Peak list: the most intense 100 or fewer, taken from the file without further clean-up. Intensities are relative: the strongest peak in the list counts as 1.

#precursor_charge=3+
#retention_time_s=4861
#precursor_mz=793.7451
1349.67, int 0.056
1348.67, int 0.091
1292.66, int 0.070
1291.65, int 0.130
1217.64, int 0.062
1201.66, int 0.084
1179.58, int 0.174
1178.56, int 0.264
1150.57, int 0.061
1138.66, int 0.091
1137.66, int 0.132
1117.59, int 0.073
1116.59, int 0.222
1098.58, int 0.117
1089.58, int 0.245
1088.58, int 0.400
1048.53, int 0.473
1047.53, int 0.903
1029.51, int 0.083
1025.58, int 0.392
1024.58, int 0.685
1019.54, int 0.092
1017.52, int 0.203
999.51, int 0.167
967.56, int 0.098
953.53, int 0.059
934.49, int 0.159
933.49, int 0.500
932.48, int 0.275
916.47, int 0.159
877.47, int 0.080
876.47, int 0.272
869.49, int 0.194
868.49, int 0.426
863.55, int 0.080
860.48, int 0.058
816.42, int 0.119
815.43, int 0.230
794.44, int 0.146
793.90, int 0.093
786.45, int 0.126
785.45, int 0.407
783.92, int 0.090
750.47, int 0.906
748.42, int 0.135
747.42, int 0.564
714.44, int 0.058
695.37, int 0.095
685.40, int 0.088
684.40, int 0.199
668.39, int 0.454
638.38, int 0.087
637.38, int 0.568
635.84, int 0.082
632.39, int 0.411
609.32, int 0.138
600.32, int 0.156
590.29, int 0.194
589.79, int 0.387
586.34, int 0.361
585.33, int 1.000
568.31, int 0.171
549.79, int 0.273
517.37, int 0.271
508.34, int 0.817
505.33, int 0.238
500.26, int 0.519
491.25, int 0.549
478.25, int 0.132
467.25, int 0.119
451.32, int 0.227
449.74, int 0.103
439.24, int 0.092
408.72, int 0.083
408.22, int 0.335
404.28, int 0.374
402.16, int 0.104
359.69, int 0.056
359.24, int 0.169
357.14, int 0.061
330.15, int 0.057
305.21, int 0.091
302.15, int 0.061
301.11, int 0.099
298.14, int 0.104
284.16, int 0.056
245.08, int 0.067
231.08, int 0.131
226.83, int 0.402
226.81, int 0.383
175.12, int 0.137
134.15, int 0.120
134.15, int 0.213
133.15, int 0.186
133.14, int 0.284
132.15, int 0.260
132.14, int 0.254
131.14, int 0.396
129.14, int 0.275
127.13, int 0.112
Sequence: (tmtpro)-VIDDEGNMLGVM(ox)TVPEALR, high
Molecular formula: C95[13C]7H172N24[15N]2O34S2
Cleavages seen: 16 of 18
Protein match: Translation initiation factor IF-3 (infC, A0A1Z3N990)
Position in protein: 14-32
Order not fixed by the main ion series: P15-E16, A17-L18
Identified fragments:
127.13 reporter
129.14 reporter
131.14 reporter
132.14 reporter
132.15 reporter
133.14 reporter
133.15 reporter
134.15 reporter
134.15 reporter
175.12 y1
298.14 internal-PEA
301.11 internal-EGN
302.15 internal-MLG
305.21 tag ion
359.24 y3
404.28 b1
517.37 b2
568.31 y5-NH3
585.33 y5
586.34 y5+i
632.39 b3
684.40 y6
685.40 y6+i
747.42 b4
748.42 b4+i
785.45 y7
786.45 y7+i
868.49 y8-CH4SO
869.49 y8-CH4SO+i
876.47 b5
877.47 b5+i
932.48 y8
933.49 b6
934.49 b6+i
967.56 y9-CH4SO
1019.54 a7
1024.58 y10-CH4SO
1025.58 y10-CH4SO+i
1047.53 b7
1048.53 b7+i
1088.58 y10
1089.58 y10+i
1137.66 y11-CH4SO
1138.66 y11-CH4SO+i
1150.57 a8
1178.56 b8
1201.66 y11
1291.65 b9
1292.66 b9+i
1348.67 b10
1349.67 b10+i
Another precursor seems to contribute: (tmtpro)-SLYM(ox)TTVTADNILEGK(tmtpro)/3 at m/z 794.10, with y1 451.32, b2 505.33, y2 508.34, y3 637.38, b3 668.39, y4 750.47, b4 815.43, y5 863.55, b5 916.47, b6 1017.52, b7 1116.59, b8 1217.64

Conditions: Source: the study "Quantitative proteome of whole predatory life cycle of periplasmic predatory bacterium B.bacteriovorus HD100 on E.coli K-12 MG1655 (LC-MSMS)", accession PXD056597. In terms of species, the sample is from Bdellovibrio bacteriovorus HD100. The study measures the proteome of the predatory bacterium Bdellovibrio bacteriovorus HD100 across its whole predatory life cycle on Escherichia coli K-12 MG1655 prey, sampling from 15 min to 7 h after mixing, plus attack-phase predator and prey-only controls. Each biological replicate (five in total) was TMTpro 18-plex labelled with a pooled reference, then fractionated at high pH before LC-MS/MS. The sample: strain: HD100 and K-12 MG1655; material: cell pellet; genotype: wild type; medium: Ca/HEPES buffer. The proteins underwent trypsin digestion. Note that the instrument was Orbitrap Fusion Lumos.